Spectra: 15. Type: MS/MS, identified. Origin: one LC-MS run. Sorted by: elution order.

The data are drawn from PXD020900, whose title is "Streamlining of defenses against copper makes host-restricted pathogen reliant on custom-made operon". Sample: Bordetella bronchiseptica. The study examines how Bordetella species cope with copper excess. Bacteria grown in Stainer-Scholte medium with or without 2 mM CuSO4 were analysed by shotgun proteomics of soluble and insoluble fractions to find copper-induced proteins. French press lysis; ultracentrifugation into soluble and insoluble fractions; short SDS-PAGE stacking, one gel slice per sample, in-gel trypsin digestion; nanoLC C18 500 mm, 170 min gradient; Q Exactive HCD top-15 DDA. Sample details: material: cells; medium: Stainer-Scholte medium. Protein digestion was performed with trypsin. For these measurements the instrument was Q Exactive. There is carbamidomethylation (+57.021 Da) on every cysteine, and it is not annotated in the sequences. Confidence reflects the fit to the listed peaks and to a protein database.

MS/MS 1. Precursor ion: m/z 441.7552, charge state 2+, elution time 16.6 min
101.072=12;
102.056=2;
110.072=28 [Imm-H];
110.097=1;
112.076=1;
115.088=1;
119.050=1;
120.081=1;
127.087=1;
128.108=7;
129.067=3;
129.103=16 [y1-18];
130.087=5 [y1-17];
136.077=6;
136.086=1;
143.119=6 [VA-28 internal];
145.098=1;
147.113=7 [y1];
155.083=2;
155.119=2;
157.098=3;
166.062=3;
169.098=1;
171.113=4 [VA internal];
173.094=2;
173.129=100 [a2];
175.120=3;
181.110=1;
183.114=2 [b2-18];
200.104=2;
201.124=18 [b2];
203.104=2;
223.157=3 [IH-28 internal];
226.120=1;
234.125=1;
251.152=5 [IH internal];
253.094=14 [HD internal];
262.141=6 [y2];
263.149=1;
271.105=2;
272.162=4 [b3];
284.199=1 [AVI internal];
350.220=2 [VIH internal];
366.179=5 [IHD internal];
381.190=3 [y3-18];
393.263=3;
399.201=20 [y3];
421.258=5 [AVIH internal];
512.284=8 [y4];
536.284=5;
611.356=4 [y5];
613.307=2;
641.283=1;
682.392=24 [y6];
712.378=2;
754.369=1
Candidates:
1. TVAVIHDK [very high]
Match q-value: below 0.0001

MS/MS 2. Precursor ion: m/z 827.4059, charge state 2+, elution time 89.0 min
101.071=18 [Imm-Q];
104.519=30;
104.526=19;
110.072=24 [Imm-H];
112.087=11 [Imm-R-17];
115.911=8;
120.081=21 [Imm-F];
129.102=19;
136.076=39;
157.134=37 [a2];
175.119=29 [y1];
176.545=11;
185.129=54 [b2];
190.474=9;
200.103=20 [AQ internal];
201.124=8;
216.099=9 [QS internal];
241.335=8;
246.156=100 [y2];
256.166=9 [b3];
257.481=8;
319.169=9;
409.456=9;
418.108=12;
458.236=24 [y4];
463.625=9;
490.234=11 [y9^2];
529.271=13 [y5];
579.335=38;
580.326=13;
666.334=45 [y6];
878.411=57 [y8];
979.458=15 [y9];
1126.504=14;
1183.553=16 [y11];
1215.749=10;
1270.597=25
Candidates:
1. ALAQSGFTPDHAPDAR [very high]
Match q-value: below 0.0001

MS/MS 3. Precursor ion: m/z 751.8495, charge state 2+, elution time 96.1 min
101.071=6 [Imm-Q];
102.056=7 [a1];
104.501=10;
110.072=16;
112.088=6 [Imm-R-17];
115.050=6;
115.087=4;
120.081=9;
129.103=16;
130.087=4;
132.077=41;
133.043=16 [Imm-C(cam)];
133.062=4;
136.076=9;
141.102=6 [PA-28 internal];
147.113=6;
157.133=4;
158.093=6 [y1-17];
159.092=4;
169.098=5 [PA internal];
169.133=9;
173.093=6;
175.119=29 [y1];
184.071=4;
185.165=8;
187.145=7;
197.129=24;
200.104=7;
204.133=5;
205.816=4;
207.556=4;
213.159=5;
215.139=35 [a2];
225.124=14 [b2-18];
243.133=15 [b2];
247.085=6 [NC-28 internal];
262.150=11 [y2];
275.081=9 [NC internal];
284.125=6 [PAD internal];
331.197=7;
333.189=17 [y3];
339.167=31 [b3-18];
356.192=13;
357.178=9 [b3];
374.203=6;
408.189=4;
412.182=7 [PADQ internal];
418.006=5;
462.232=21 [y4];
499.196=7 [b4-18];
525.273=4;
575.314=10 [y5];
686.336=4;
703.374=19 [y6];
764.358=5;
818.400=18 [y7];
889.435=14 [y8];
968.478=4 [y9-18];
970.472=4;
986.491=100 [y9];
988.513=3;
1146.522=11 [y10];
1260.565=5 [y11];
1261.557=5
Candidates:
1. ELNCPADQIEASR [very high]
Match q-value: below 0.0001

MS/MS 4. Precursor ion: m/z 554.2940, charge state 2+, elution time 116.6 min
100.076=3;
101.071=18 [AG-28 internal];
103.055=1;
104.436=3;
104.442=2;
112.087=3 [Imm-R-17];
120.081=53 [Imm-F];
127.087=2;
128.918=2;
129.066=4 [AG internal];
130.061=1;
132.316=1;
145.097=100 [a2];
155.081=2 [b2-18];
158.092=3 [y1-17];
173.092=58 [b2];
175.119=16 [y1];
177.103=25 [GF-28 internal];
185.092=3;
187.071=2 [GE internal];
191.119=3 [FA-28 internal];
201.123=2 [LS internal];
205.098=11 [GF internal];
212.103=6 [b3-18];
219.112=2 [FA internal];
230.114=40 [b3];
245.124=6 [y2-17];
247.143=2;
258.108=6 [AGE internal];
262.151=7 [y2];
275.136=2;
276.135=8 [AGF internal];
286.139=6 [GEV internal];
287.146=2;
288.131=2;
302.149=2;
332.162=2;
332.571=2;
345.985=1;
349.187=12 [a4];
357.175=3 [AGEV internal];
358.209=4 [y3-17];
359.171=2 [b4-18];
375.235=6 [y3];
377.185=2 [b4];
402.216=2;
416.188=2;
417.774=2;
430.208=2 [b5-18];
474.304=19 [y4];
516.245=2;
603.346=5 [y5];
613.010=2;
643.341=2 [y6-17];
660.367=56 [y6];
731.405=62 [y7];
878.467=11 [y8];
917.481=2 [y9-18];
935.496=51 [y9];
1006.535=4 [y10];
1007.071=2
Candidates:
1. TAGFAGEVLSR [very high]
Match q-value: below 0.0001

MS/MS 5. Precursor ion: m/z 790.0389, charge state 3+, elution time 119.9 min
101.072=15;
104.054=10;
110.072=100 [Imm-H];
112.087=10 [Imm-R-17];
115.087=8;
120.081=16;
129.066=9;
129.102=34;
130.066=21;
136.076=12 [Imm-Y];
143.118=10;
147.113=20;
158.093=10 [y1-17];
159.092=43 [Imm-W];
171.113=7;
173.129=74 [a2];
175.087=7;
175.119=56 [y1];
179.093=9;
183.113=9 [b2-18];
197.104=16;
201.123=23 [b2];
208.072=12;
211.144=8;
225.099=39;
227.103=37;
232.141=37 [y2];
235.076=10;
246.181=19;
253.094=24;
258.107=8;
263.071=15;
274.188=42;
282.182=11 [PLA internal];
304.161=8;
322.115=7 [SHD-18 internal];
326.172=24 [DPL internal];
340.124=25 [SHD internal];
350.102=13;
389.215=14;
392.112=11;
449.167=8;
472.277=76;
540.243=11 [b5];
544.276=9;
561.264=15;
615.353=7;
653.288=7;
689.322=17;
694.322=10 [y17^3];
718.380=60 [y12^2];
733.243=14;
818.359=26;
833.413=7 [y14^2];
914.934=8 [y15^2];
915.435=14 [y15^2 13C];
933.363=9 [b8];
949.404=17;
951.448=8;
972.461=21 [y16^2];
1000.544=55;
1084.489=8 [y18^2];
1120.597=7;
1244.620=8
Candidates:
1. TVSHDYDDPLAWTHNRVEGR [high]
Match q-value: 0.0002
Probable second peptide in the scan: LGETHDGSATM[Oxidation]DWMEQEQER (3+), giving 171.11 is b2; 304.16 is y2; 561.26 is y4; 653.29 is b6; 689.32 is y5; 949.40 is y7

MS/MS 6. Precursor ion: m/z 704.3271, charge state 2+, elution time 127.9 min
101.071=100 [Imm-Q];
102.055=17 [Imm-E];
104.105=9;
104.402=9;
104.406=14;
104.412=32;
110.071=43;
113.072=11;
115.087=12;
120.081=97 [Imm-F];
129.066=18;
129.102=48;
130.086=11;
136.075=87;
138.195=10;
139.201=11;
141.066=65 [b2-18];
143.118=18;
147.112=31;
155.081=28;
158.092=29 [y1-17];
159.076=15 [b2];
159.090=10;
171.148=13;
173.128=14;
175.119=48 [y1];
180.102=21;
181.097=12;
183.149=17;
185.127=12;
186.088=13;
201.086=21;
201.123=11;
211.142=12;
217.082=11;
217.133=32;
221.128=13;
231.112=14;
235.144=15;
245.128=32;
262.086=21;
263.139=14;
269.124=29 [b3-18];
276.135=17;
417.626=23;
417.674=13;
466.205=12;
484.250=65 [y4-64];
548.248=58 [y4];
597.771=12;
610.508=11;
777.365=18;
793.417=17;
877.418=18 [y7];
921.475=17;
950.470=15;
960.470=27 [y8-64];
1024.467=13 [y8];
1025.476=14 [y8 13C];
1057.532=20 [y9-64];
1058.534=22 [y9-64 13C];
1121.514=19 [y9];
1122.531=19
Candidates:
1. GTQPFTLDPM[Oxidation]ER [high]
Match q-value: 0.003

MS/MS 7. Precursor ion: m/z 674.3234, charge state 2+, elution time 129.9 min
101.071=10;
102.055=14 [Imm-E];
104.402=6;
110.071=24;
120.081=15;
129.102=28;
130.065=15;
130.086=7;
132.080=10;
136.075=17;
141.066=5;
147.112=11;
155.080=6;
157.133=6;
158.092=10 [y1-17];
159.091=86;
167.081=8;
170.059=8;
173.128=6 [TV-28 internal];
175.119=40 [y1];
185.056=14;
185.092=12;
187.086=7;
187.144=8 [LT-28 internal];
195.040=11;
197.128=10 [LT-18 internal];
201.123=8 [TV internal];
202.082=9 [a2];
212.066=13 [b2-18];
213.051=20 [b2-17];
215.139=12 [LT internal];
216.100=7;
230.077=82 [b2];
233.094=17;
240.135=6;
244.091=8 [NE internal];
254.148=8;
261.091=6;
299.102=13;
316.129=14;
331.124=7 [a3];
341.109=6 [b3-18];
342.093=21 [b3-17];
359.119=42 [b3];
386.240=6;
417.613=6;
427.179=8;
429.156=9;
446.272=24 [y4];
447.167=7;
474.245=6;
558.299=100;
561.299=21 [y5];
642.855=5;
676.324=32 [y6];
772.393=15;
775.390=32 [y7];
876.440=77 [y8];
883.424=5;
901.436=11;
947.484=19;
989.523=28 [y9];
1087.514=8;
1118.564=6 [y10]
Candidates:
1. DNELTVDDSALR [very high]
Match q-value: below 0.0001

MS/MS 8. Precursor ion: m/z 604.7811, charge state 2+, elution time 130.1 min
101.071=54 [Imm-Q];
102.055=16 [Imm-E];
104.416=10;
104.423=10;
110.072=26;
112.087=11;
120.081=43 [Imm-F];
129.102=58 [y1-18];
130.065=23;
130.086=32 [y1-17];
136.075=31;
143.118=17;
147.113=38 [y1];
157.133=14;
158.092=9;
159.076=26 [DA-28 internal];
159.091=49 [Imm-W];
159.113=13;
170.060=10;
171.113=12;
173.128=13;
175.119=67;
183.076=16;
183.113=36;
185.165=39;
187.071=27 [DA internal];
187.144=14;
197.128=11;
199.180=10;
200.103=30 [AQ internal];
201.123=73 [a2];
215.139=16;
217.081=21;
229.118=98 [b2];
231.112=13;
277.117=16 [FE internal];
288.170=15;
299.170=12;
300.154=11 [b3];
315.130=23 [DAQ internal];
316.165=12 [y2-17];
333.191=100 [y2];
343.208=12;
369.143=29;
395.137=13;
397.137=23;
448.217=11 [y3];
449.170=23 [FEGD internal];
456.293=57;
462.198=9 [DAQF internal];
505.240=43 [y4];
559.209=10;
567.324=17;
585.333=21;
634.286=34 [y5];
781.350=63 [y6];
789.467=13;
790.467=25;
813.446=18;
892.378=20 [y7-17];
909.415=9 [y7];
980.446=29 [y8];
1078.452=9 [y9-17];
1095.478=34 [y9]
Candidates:
1. IDAQFEGDWK [very high]
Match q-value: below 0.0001

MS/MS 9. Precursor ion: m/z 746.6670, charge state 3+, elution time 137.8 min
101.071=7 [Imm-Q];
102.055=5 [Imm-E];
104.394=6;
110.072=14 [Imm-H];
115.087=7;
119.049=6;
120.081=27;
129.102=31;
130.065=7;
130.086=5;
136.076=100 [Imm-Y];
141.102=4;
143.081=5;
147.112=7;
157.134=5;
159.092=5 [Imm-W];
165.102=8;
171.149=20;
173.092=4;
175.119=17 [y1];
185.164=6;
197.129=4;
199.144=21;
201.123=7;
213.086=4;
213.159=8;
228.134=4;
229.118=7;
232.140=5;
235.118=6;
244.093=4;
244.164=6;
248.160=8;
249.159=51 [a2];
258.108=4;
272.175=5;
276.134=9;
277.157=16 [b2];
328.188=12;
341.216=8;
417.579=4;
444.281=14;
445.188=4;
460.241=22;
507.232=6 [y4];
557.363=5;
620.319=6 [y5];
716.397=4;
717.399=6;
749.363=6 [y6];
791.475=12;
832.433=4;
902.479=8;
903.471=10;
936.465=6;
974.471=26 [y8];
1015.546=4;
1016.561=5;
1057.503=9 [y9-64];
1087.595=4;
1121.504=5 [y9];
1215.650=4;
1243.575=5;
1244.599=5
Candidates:
1. YLATCANHWM[Oxidation]PQEINMSR [high]
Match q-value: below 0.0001

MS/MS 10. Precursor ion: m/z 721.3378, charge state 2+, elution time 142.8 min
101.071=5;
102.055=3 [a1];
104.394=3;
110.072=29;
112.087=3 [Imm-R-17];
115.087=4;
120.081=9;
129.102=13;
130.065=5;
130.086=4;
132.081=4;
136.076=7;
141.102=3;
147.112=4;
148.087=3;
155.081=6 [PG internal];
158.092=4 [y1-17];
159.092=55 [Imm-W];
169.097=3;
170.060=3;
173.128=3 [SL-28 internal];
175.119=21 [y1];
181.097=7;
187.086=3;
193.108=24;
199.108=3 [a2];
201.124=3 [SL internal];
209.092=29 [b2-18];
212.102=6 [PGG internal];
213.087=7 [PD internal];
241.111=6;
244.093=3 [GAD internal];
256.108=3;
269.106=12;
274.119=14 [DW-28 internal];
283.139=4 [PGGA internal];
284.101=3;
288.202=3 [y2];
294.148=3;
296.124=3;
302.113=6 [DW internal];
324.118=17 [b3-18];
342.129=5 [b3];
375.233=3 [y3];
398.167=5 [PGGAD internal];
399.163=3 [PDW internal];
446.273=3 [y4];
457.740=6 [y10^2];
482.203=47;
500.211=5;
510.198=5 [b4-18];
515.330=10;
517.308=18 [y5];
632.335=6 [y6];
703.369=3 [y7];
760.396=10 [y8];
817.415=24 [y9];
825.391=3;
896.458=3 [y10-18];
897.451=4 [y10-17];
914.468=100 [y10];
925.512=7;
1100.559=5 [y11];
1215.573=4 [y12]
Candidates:
1. EPDWPGGADAASLR [very high]
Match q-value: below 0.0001

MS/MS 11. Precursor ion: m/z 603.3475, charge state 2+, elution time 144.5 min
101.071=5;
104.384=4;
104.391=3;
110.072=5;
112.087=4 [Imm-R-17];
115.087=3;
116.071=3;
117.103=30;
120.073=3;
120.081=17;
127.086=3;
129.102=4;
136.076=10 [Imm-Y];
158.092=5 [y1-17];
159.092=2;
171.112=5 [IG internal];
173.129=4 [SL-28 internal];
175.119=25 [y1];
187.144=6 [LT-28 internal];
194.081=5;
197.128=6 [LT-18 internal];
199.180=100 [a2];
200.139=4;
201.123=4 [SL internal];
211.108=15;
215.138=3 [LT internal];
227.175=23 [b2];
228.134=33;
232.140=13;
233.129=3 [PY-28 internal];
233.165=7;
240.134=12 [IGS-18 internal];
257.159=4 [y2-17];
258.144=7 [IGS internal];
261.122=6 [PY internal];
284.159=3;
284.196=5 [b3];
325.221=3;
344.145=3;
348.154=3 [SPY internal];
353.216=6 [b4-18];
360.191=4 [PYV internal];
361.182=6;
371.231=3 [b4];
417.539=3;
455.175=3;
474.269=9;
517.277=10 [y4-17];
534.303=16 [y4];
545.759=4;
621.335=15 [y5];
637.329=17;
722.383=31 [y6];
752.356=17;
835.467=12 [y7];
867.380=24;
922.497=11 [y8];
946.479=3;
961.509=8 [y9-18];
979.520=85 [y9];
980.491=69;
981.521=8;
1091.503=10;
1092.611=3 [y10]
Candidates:
1. LIGSLTSPYVR [very high]
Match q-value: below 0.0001
Probable second peptide in the scan: VQLDDYLEGR (2+), giving 228.13 is b2; 232.14 is y2; 361.18 is y3; 474.27 is y4; 637.33 is y5; 752.36 is y6; 867.38 is y7

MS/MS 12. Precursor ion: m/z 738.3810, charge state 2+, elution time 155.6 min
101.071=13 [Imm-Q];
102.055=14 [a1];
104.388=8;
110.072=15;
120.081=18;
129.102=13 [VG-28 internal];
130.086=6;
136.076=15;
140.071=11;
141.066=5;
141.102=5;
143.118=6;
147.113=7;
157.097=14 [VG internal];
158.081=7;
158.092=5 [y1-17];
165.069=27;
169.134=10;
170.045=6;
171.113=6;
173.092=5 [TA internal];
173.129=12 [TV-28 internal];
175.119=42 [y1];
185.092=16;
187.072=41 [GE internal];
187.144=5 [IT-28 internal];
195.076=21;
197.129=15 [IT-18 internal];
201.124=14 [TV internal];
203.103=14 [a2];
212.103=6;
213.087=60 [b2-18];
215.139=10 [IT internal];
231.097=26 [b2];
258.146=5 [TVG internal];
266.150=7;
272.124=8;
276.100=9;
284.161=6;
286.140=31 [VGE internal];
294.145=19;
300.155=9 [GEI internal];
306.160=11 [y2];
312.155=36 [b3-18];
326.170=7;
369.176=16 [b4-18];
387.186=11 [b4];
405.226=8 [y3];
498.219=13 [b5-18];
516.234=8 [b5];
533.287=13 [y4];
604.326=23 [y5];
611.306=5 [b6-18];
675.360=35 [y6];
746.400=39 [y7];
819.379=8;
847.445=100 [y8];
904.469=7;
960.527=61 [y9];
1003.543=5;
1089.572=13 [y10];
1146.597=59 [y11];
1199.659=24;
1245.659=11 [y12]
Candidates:
1. ETVGEITAAAQVMR [very high]
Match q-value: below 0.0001

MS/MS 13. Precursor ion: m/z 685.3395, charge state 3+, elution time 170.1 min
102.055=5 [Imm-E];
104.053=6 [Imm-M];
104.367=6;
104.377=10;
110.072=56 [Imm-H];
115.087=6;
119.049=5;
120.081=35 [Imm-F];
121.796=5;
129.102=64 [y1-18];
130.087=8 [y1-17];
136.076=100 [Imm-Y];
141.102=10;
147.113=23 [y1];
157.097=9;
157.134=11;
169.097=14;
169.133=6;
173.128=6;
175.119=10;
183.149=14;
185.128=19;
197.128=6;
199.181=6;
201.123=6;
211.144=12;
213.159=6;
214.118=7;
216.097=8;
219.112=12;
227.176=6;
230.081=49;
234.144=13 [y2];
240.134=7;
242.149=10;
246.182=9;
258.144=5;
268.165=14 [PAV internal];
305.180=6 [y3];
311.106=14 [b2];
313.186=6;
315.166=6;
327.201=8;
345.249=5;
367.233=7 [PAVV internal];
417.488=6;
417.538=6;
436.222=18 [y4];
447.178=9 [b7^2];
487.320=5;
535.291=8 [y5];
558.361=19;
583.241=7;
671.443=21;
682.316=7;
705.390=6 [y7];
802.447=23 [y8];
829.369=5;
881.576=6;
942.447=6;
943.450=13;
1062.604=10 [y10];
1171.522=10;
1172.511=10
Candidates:
1. YM[Oxidation]TETNHVFLPAVVMASK [very high]
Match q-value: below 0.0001
Probable second peptide in the scan: GVTFNAHGGDTNPLIAAAVVK (3+), giving 157.10 is b2; 246.18 is y2; 258.14 is b3; 345.25 is y3; 487.32 is y5; 558.36 is y6; 671.44 is y7; 881.58 is y9

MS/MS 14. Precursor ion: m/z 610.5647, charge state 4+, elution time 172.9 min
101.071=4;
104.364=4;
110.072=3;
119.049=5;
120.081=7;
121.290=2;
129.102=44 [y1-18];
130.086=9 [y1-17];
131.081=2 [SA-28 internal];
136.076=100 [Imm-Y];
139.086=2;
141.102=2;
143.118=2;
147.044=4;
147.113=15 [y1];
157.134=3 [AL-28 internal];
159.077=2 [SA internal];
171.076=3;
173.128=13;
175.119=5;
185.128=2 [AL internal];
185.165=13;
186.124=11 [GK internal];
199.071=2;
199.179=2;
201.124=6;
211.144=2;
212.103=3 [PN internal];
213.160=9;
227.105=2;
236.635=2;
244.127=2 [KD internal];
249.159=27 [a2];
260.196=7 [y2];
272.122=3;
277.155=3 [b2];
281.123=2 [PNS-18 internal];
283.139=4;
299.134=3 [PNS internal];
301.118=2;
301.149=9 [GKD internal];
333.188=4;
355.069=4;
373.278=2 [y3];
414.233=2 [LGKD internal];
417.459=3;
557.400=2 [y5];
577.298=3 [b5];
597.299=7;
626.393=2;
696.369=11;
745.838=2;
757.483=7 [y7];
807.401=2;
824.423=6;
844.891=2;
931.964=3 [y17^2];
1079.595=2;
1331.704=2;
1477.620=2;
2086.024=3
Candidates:
1. YLGKDPNSANTDDYKEALALLK [high]
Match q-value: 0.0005

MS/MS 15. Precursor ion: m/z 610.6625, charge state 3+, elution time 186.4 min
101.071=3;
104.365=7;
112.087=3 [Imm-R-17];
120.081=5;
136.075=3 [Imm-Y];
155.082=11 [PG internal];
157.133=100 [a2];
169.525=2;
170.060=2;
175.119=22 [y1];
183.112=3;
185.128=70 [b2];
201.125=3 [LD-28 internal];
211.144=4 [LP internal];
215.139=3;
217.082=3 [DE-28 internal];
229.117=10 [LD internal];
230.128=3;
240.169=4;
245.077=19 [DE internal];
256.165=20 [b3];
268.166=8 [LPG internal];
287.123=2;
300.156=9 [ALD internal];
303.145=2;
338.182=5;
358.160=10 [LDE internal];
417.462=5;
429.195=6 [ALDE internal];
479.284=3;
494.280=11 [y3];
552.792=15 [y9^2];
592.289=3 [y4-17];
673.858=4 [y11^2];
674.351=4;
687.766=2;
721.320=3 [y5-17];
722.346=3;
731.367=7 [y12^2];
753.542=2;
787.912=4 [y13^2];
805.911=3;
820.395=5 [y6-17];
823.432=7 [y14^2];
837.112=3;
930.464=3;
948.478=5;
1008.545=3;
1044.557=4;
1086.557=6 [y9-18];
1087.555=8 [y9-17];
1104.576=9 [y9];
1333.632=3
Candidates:
1. ALALDELPGIVEDYRR [high]
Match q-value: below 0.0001